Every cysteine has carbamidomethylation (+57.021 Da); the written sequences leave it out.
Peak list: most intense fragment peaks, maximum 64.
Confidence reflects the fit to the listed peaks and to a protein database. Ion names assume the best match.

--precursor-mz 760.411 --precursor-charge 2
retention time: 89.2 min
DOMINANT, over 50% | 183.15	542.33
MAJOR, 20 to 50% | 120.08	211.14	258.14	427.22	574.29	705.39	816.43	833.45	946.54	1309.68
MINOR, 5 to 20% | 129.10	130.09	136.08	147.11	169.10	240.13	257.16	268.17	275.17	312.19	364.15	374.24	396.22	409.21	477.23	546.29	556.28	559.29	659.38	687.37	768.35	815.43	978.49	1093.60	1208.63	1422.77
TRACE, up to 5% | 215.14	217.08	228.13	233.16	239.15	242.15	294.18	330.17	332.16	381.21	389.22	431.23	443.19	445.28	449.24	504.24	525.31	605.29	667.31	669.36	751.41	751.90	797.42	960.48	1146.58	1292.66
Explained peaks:
147.11 y(1)+ +K
275.17 y(2)+ +Q
374.24 y(3)+ +V
445.28 y(4)+ +A
542.33 y(5)+ +P
705.39 y(6)+ +Y
833.45 y(7)+ +Q
946.54 y(8)+ +I
1093.60 y(9)+ +F
1208.63 y(10)+ +D
1309.68 y(11)+ +T
1422.77 y(12)+ +L
211.14 b(2)+ +PL
312.19 b(3)+ +T
427.22 b(4)+ +D
574.29 b(5)+ +F
687.37 b(6)+ +I
815.43 b(7)+ +Q
978.49 b(8)+ +Y
1146.58 b(10)+ +PA
129.10 y(1)-H2O+
130.09 y(1)-NH3+
257.16 y(2)-H2O+
258.14 y(2)-NH3+
525.31 y(5)-NH3+
816.43 y(7)-NH3+
1292.66 y(11)-NH3+
294.18 b(3)-H2O+
409.21 b(4)-H2O+
556.28 b(5)-H2O+
669.36 b(6)-H2O+
797.42 b(7)-H2O+
960.48 b(8)-H2O+
183.15 a(2)+
546.29 a(5)+
659.38 a(6)+
751.41 precursor-H2O++
751.90 precursor-NH3++
169.10 int(PA)
215.14 int(LT)
217.08 int(TD)
228.13 int(VQ)
242.15 int(IQ)
268.17 int(PAV)
330.17 int(LTD)
332.16 int(YPA)
364.15 int(TDF)
389.22 int(FIQ)
396.22 int(PAVQ)
431.23 int(YPAV)
477.23 int(LTDF)
504.24 int(DFIQ)
120.08 F immonium
136.08 Y immonium
Top candidate: PLTDFIQYPAVQK
Estimated probability: 99%
Formula: C72H110N16O20; Calculated monoisotopic mass: 1518.8082 Da; Explained intensity: 95%; Bond coverage: 12 of 12; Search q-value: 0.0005; Neutral mass: 1518.807 Da; Specificity: one end was not made by the enzyme; Residues whose order the peaks leave open: none

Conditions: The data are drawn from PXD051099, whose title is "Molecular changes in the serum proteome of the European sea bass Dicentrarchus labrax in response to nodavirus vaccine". The sample under study is from Dicentrarchus labrax. The study characterises the serum proteome of European sea bass by shotgun proteomics and compares serum from fish vaccinated against red-spotted grouper nervous necrosis nodavirus (RGNNV) with serum from unvaccinated fish. Sample conditions: material: blood serum. Peptides were produced with trypsin as the protease. The spectra were recorded on Orbitrap Exploris 480.